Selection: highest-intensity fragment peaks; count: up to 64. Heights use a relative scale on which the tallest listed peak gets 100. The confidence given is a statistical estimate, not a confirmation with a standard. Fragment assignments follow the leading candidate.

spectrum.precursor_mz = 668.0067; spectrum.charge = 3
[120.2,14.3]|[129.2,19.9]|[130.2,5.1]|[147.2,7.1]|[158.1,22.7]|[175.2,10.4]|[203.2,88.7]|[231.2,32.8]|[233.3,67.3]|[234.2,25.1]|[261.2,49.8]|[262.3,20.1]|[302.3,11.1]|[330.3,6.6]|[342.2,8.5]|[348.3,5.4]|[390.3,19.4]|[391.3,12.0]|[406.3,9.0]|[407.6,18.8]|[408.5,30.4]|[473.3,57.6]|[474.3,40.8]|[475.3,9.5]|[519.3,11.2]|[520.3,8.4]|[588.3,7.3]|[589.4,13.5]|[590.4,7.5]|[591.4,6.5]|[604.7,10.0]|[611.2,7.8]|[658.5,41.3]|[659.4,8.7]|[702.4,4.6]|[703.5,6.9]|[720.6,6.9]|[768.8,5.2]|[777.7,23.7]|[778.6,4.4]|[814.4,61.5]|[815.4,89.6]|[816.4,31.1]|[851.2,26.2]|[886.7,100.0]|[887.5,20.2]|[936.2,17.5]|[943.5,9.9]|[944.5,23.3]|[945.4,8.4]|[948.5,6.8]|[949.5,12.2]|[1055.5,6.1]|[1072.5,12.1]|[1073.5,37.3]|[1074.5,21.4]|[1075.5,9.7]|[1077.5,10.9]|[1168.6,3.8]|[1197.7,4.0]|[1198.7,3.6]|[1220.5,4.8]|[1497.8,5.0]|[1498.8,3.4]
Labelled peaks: 120.2 -> immonium F, 129.2 -> y1-H2O, 147.2 -> y1, 203.2 -> a2, 231.2 -> b2, 302.3 -> b3, 703.5 -> y6, 720.6 -> y12²⁺, 777.7 -> y13²⁺, 815.4 -> y7-NH3, 816.4 -> y7-NH3 M+1, 851.2 -> y14²⁺, 886.7 -> y15²⁺, 936.2 -> y16²⁺, 1197.7 -> y10, 1198.7 -> y10 M+1
ID: MVAFNNQIDHEVTVEKK
ID confidence: 0.99
PTMs: none
Formula: C87H140N24O28S
Theoretical neutral mass: 2000.9990 Da
Mass error: -0.3 ppm
Backbone bonds with an ion: 8 of 16
Protein match: Midasin (MDN1, Q9NU22)
Protein's organism: Homo sapiens
Measured neutral mass: 2000.998 Da

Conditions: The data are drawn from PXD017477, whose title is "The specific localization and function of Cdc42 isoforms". Source species: Homo sapiens. Sample details: strain: HEK; material: cell lysate; extract: GFP-Trap immunoprecipitation, on-bead trypsin/LysC digest; time: 2 days after transfection. The digestion used trypsin. Peptides were fragmented with HCD and the spectra were recorded on Orbitrap Fusion. Low-resolution MS/MS; allow 0.5 m/z on fragment masses.